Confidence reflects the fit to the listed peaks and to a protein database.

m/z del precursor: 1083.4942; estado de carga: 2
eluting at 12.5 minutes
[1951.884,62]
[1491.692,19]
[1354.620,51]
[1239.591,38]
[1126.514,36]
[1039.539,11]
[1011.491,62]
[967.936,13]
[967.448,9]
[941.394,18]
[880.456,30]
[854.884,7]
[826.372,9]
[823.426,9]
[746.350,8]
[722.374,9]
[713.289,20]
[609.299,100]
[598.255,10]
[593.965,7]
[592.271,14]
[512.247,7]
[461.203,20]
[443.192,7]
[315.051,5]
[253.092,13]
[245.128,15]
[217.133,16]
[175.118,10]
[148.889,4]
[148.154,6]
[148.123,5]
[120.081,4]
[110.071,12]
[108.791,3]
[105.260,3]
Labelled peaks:
175.118  y1+ +R
512.247  y4+ +SYS
609.299  y5+ +P
722.374  y6+ +I
823.426  y7+ +T
880.456  y8+ +G
1011.491  y9+ +M
1126.514  y10+ +D
1239.591  y11+ +L
1354.620  y12+ +D
1491.692  y13+ +H
746.350  y13++
1951.884  y17+
245.128  y2-NH3+
592.271  y5-NH3+
967.448  y17-H2O++
967.936  y17-NH3++
253.092  int. DH
461.203  int. DPFT
713.289  int. PFTDHD
110.071  immonium H
120.081  immonium F
Proposed peptide: VDPFTDHDLDMGTIPSYSR, 0.99
Mods: none
Calculated mass: 2164.9735 Da
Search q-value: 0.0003
Precursor neutral mass: 2164.974 Da

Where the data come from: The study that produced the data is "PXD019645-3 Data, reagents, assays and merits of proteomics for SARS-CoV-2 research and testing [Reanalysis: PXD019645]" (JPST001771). Conditions of this sample: material: cells. Proteolysis: trypsin. MS instrument: Orbitrap Fusion Lumos.